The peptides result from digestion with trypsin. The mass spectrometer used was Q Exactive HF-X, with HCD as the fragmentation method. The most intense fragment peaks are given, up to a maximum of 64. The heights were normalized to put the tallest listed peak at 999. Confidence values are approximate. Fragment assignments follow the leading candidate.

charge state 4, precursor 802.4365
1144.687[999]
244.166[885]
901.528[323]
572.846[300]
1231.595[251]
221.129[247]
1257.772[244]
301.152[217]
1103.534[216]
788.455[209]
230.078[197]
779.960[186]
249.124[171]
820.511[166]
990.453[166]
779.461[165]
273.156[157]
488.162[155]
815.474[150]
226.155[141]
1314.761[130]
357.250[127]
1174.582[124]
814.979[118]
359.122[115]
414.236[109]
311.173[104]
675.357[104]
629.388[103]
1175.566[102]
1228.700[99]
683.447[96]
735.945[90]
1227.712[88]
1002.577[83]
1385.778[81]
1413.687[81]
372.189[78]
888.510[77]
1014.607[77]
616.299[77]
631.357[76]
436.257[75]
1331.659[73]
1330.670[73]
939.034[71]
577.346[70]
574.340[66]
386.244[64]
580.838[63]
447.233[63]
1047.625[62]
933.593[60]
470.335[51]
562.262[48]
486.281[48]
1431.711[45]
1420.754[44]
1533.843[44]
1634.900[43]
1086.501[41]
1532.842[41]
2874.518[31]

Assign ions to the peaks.
y10 (1144.69) | y2 (244.17) | y10++ (572.85) | b11 (1231.60) | internal-TF-CO (221.13) | y11 (1257.77) | internal-SGGV (301.15) | b9 (1103.53) | b2 (230.08) | y15++ M+1 (779.96) | internal-TF (249.12) | y7 (820.51) | b8 (990.45) | y15++ (779.46) | b4 (488.16) | y16++ M+1 (815.47) | y2-H2O (226.16) | y3 (357.25) | b10 (1174.58) | y16++ (814.98) | b3 (359.12) | internal-PNIHNV (675.36) | y11++ (629.39) | y6 (683.45) | y14++ (735.95) | b13-H2O (1413.69) | y17++ (888.51) | b11++ (616.30) | b12 (1330.67) | y18++ (939.03) | y9 (1047.63) | y8 (933.59) | y4 (470.34) | b13 (1431.71) | b9-NH3 (1086.50)

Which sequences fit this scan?
NDEELNKFLAGVTFASGGVLPNIHNVLLPK (0.99)

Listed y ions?
y2, y3, y4, y6, y7, y8, y9, y10, y11, y14, y15, y16, y17 and y18.

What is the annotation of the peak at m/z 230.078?
Peak m/z 230.078 -> b2: the first 2 residues (ND), charge 1+.